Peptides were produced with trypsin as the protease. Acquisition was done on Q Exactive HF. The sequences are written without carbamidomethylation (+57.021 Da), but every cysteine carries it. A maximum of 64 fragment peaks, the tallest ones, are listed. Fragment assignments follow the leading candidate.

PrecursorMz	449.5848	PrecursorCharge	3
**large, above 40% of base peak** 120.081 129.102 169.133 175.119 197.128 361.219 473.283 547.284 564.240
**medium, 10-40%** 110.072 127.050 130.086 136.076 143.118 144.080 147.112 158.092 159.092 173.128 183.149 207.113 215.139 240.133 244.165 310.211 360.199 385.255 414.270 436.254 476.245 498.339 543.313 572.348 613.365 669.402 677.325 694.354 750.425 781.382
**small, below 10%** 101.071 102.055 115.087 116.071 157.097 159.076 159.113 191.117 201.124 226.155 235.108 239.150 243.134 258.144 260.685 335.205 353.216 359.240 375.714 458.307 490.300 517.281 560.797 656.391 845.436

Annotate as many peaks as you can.
101.071 → a(1)
120.081 → b(2)-H2O²⁺
158.092 → y(1)-NH3
175.119 → y(1)
239.150 → b(2)-H2O
240.133 → b(2)-NH3
310.211 → internal PVI
361.219 → y(3)
436.254 → b(8)²⁺
476.245 → y(4)
547.284 → y(5)
677.325 → y(6)-NH3
694.354 → y(6)
781.382 → y(7)

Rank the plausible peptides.
  QKPVISFADSVR | near certain
Apparently also in the isolation window: KVSPWHDIPLR, 3+, precursor 449.92. Ions: y(3) 385.255, y(4) 498.339, y(5) 613.365, y(6) 750.425